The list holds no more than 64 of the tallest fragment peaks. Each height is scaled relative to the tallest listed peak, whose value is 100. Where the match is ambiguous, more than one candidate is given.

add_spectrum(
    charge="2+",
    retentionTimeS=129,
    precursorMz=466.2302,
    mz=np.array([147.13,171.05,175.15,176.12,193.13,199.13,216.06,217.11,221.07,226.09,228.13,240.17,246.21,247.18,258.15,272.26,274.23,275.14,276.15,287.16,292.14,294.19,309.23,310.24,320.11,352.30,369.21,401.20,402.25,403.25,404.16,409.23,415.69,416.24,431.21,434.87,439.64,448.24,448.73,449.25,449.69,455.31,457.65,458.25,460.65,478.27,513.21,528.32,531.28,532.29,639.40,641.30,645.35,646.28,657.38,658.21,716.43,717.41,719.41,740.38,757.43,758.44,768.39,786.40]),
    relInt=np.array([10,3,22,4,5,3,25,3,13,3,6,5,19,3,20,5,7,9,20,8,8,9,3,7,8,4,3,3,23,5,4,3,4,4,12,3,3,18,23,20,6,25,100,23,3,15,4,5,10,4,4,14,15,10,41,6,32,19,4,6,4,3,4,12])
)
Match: TNANEQVR
Reliability: very strong, 99%
Modifications: none; Monoisotopic mass: 930.4519 Da; Explained intensity: 41%; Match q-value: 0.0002; Taxon: Prymnesium parvum; Neutral mass: 930.446 Da; Residues whose order the peaks leave open: none
Fragment annotation: y1 (175.15), y2 (274.23), y3 (402.25), y4 (531.28), y5 (645.35), y6 (716.43), y7++ (415.69), b2 (216.06), b3 (287.16), b4 (401.20), b7 (757.43), b2-NH3 (199.13), b6-NH3 (641.30), b7-NH3 (740.38), parent-H2O++ (457.65), y3 isotope (403.25), y4 isotope (532.29), y6 isotope (717.41)

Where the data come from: Taxon: Prymnesium parvum. The sample: strain: 12B1; material: lyophilized cell pellet; extract: tryptic peptides (urea/SDS lysate). Proteins were subjected to digestion with trypsin. Precursors were fragmented using CID; instrument: Orbitrap Fusion. Low-resolution MS/MS; allow 0.5 m/z on fragment masses.